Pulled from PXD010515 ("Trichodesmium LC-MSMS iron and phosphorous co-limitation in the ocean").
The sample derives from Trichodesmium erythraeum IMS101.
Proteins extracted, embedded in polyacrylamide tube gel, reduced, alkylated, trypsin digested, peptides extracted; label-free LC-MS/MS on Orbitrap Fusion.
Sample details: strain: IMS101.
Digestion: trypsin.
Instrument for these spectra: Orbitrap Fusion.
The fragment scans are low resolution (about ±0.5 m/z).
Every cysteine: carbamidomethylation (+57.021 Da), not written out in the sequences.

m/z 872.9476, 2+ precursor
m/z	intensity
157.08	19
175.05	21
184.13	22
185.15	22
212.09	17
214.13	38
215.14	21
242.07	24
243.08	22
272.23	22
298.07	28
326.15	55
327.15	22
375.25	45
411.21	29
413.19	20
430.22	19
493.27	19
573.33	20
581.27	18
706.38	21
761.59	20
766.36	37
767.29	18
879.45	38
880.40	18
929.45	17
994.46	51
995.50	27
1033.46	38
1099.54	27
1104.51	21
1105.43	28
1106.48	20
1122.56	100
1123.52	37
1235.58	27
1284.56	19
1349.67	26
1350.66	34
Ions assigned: 175.05 y1, 375.25 y3, 766.36 y6, 879.45 y7, 994.46 y8, 1122.56 y9, 1235.58 y10, 1349.67 y11, 185.15 b2, 1104.51 y9-H2O, 1105.43 y9-NH3, 493.27 b5-NH3, 157.08 a2 or y1-H2O, 767.29 y6 M+1, 880.40 y7 M+1, 995.50 y8 M+1, 1106.48 y9-NH3 M+1, 1123.52 y9 M+1
Proposed peptide: PSPNNIQDLYLDSLR (0.99)
Modifications: none
Elemental formula: C76H121N21O26
Theoretical neutral mass: 1743.8792 Da
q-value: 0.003
Protein: Glycine--tRNA ligase alpha subunit (glyQ, Q10XW9)